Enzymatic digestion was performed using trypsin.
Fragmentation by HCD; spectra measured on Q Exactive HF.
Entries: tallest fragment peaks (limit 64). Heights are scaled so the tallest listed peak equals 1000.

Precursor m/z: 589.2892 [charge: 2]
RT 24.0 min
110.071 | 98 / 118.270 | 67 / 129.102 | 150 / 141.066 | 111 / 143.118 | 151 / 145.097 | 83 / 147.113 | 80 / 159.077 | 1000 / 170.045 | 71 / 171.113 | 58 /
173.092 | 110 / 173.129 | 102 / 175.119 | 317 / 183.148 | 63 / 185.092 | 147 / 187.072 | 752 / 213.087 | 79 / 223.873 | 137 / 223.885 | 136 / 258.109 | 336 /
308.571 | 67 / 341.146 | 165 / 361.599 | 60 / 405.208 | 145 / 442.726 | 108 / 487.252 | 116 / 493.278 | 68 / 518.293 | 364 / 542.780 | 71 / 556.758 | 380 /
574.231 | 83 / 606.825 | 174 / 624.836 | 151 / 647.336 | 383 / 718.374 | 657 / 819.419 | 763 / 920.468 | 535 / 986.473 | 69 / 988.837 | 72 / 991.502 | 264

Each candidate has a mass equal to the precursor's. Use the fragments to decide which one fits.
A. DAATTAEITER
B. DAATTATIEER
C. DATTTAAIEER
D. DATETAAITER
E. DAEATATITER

Candidate A. Count of matched b and y ions: 10 for A, 8 for B, 3 for C, 5 for D and 5 for E.

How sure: 99%
Assignments: int AT-28 (145.097), a(2) (159.077), int AT (173.092), y(1) (175.119), b(2) (187.072), b(3) (258.109), b(4)-18 (341.146), y(3) (405.208), y(9)-18(2+) (487.252), y(4) (518.293), y(5) (647.336), y(6) (718.374), y(7) (819.419), y(8) (920.468), y(9) (991.502)